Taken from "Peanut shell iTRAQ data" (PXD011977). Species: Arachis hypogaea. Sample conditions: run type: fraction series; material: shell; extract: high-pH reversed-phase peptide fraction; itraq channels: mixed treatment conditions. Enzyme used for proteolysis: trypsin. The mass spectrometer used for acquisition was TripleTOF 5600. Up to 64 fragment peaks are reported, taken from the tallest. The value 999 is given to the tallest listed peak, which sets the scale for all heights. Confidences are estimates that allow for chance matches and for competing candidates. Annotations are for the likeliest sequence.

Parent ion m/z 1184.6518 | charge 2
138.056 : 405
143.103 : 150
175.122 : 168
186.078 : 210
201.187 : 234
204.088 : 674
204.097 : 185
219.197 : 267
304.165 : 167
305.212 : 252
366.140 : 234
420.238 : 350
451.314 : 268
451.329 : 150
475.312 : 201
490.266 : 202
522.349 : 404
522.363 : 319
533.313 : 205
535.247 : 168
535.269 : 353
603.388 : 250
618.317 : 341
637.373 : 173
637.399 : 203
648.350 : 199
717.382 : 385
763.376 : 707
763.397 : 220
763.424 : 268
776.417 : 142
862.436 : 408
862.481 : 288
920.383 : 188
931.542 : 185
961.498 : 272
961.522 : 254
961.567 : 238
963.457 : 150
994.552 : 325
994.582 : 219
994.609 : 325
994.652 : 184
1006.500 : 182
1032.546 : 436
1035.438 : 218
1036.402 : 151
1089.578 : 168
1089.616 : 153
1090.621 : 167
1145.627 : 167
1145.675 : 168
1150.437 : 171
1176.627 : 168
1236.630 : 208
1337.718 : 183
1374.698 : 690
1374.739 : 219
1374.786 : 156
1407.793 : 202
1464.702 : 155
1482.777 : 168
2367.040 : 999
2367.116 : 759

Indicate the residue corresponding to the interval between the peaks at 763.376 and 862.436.
Spacing 99.060 -> valine (V), residue mass 99.068.

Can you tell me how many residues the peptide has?
Residue count: 16.

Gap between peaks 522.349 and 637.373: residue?
Gap of 115.024 observed, consistent with residue mass 115.027 for aspartate (D).

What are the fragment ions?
{"y1": 451.314, "y2": 522.349, "y3": 637.373, "y6": 994.582, "y10": 1407.793, "b1": 420.238, "b2": 535.269, "b3": 648.350, "b4": 763.376, "b5": 862.436, "b6": 961.522, "b7": 1032.546, "b8": 1145.627, "b10": 1374.698, "whole tag": 305.212}

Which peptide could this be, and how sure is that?
[+304.2054]-DDIDVVAINDPFIDAK[+304.2054], 99%

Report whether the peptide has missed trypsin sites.
None present.

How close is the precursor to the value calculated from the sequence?
The calculated value is m/z 1184.6464, and the resulting error is +4.5 ppm.

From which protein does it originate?
Glyceraldehyde-3-phosphate dehydrogenase (Ahy_B08g090770, A0A444Y0K0), residues 32 to 47 (shared; other genes: 1).